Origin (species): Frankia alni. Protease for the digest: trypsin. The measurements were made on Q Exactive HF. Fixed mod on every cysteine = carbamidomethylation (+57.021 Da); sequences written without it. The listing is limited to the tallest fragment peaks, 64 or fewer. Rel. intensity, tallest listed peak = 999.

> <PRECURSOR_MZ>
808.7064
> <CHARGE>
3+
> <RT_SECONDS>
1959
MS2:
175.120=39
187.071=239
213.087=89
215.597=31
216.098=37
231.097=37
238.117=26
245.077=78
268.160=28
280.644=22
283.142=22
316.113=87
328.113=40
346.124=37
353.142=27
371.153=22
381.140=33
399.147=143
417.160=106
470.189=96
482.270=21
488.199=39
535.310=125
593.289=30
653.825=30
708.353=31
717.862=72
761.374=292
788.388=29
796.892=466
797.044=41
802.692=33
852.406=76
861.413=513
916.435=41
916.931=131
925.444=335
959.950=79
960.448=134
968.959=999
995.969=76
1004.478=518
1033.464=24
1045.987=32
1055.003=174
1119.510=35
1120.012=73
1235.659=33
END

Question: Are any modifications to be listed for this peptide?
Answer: No.

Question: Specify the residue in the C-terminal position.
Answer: R, arginine.

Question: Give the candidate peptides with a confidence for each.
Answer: ADETASQEASQNTEAAVADRGFR (confident)

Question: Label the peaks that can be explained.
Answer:
ion	m/z
y1	175.120
y4	535.310
y4++	268.160
y12++	653.825
y13++	717.862
y14++	761.374
y15++	796.892
y16++	861.413
y17++	925.444
y18++	968.959
y19++	1004.478
y20++	1055.003
b2	187.071
b3	316.113
b4	417.160
b5	488.199
y16-H2O++	852.406
y17-H2O++	916.435
y17-NH3++	916.931
y18-H2O++	959.950
y18-NH3++	960.448
y19-NH3++	995.969
y20-H2O++	1045.987
b4-H2O	399.147
b5-H2O	470.189
int(ET-H2O)	213.087
int(SQ)	216.098
int(ET)	231.097
int(DE)	245.077
int(DET-H2O)	328.113
int(DET)	346.124